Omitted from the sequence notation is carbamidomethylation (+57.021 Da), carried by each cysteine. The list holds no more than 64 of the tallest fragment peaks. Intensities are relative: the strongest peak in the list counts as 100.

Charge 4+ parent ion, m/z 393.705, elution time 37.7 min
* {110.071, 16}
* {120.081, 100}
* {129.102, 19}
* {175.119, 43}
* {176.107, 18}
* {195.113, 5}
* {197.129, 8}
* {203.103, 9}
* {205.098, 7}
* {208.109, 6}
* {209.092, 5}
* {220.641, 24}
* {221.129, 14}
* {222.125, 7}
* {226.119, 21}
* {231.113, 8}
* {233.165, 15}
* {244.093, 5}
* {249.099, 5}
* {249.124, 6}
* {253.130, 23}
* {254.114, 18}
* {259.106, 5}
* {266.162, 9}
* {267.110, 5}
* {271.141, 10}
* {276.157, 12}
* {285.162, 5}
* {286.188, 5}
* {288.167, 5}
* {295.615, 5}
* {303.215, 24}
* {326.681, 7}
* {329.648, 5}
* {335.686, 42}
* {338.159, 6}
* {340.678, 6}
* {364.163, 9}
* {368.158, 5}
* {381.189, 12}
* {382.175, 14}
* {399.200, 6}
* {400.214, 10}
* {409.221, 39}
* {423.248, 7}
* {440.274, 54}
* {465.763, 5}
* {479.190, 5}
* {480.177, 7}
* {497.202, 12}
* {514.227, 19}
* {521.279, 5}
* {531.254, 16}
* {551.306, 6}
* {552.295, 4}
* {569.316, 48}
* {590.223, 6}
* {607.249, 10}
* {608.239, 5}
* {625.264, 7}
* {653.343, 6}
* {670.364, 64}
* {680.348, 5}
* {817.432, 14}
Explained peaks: 175.119: y1+; 303.215: y2+; 440.274: y3+; 220.641: y3++; 569.316: y4+; 285.162: y4++; 670.364: y5+; 335.686: y5++; 817.432: y6+; 409.221: y6++; 465.763: y7++; 271.141: b2+; 399.200: b3+; 514.227: b4+; 286.188: y2-NH3+; 423.248: y3-NH3+; 551.306: y4-H2O+; 552.295: y4-NH3+; 276.157: y4-H2O++; 653.343: y5-NH3+; 326.681: y5-H2O++; 400.214: y6-H2O++; 521.279: y8-NH3++; 253.130: b2-H2O+; 254.114: b2-NH3+; 381.189: b3-H2O+; 382.175: b3-NH3+; 497.202: b4-NH3+; 625.264: b5-NH3+; 221.129: int. FT-CO; 231.113: int. FT-H2O; 244.093: int. QD; 249.099: int. EH-H2O; 249.124: int. FT; 266.162: int. HK; 267.110: int. EH; 368.158: int. TEH; 110.071: Imm-H; 120.081: Imm-F
Potential peptides: {"(+27.99)-NKQDQLFTEHKR": 0.85}
Modified residues: formylation on the N-terminus | Elemental formula: C67H106N22O22 | Calculated mass: 1570.7852 Da | Backbone bonds with an ion: 10 of 11 | Organism: Homo sapiens | Stretches of unproven order: N1-K2

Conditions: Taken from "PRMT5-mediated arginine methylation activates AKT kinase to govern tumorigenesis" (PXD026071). Species of origin: Homo sapiens. Experimental condition: strain: HEK293T; material: cells; genotype: HA-AKT1 overexpression; time: 48 h post transfection; extract: HA immunoprecipitation, AKT1 gel band. Proteins were cut into peptides with trypsin. How were the spectra acquired? On Orbitrap Fusion Lumos, using HCD.